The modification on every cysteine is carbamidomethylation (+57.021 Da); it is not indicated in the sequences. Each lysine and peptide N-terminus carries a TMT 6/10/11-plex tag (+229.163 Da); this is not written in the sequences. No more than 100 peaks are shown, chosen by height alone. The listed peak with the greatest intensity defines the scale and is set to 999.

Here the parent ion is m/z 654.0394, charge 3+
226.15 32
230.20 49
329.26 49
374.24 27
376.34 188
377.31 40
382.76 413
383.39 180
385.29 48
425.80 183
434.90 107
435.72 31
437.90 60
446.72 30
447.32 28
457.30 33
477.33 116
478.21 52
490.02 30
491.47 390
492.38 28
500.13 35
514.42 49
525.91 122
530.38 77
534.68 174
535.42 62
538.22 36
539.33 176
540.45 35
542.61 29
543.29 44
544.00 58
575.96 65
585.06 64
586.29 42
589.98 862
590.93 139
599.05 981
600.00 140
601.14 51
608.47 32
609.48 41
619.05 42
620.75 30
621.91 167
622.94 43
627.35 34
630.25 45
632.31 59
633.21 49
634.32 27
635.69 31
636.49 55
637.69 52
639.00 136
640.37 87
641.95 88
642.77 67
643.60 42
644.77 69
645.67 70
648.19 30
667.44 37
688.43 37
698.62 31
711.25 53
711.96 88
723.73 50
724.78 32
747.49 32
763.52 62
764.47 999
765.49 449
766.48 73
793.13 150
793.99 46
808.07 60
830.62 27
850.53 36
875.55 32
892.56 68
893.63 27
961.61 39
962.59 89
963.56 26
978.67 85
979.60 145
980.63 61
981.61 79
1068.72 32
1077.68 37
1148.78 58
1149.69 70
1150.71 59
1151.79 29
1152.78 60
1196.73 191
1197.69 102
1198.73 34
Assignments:
* 376.34 = y1 +K
* 539.33 = y2 +Y
* 667.44 = y3 +Q
* 764.47 = y4 +P
* 382.76 = y4++
* 892.56 = y5 +Q
* 979.60 = y6 +S
* 640.37 = y9++ +SVL
* 514.42 = b2 +FH
* 434.90 = b6++
* 981.61 = b7 +L
* 491.47 = b7++
* 1068.72 = b8 +S
* 534.68 = b8++
* 1196.73 = b9 +Q
* 599.05 = b9++
* 793.13 = b12++ +PQY
* 747.49 = y4-NH3
* 875.55 = y5-NH3
* 962.59 = y6-NH3
* 850.53 = b6-H2O
* 425.80 = b6-H2O++
* 525.91 = b8-H2O++
* 589.98 = b9-H2O++
* 540.45 = y2 isotope
* 765.49 = y4 isotope
* 893.63 = y5 isotope
* 963.56 = y6-NH3 isotope
* 980.63 = y6 isotope
* 1197.69 = b9 isotope
Interpretation: FHPASVLSQPQYK
Probability correct: 99%
Alternative assignments: none in contention
PTMs: only the fixed ones | Elemental formula: C86[13C]8H144N20[15N]2O23 | Monoisotopic mass: 1959.0984 Da | Bond coverage: 9 of 12 | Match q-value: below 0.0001 | Precursor neutral mass: 1959.096 Da | Order not shown by the fragments: F1-H2, P3-A4, S5-V6

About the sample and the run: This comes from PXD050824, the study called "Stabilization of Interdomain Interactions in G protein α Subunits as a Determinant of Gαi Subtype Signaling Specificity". The biological material was derived from Homo sapiens. Digestion of the proteins employed trypsin. MS2 spectra: CID, acquired on Orbitrap Fusion. Low-resolution MS/MS; allow 0.5 m/z on fragment masses.